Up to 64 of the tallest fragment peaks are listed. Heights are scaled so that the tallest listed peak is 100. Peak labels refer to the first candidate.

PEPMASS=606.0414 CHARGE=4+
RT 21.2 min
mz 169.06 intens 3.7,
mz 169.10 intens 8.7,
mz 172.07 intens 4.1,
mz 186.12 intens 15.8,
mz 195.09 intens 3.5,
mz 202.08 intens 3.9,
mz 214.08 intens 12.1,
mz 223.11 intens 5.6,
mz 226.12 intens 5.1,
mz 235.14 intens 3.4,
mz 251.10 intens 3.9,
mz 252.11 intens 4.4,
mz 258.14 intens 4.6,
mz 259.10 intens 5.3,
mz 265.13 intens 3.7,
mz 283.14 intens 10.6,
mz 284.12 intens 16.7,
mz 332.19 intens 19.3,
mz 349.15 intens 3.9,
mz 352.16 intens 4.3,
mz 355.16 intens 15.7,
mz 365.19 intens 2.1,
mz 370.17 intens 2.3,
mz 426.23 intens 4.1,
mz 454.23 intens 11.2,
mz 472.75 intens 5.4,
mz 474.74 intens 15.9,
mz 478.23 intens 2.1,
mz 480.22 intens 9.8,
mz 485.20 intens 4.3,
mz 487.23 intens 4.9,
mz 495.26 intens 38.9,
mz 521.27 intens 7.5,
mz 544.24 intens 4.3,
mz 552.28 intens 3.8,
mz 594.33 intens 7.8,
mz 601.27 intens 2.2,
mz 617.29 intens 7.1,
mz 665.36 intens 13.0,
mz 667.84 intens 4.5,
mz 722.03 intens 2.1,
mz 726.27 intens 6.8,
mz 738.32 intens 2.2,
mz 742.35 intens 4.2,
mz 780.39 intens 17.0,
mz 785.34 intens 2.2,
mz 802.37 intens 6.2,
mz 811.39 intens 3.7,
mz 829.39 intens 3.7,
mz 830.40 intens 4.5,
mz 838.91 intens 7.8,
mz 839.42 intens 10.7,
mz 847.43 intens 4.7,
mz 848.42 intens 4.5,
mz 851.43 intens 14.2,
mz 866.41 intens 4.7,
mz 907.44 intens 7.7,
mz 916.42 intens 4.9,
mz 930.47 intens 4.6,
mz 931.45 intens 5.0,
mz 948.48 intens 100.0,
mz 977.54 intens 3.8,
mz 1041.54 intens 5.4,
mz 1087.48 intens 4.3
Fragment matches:
332.19	y3 +GQK
495.26	y4 +Y
594.33	y5 +V
665.36	y6 +A
780.39	y7 +D
851.43	y8 +A
948.48	y9 +P
474.74	y9²⁺
667.84	y13²⁺
838.91	y17²⁺
907.44	y18²⁺ +H
172.07	b1 +[Carbamidomethyl]-N
259.10	b2 +S
1087.48	b10
544.24	b10²⁺
258.14	y2-NH3
478.23	y4-NH3
930.47	y9-H2O
931.45	y9-NH3
830.40	y17-NH3²⁺
169.10	int PA
186.12	int GK
195.09	int HG
202.08	int SN
223.11	int SY-CO
251.10	int SY
252.11	int HGG
284.12	int PAD
349.15	int YGQ
355.16	int PADA
365.19	int HGGL
454.23	int PADAV
487.23	int SYVH
617.29	int PADAVY
839.42	y17²⁺ isotope
Possible identities: {"[Carbamidomethyl]-NSSYVHGGLDSNGKPADAVYGQK": "80%", "something unlisted": "20%"}
Measured neutral mass: 2420.136 Da

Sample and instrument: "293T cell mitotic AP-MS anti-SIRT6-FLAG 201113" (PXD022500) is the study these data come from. The origin of the sample is Homo sapiens. The sample: strain: HEK293T; material: cells; treatment: paclitaxel (mitotic arrest); time: mitosis; medium: DMEM with 10% fetal bovine serum; extract: anti-FLAG immunoprecipitation, in-gel digest. enzyme=trypsin. Instrument = Q Exactive HF; fragmentation = HCD.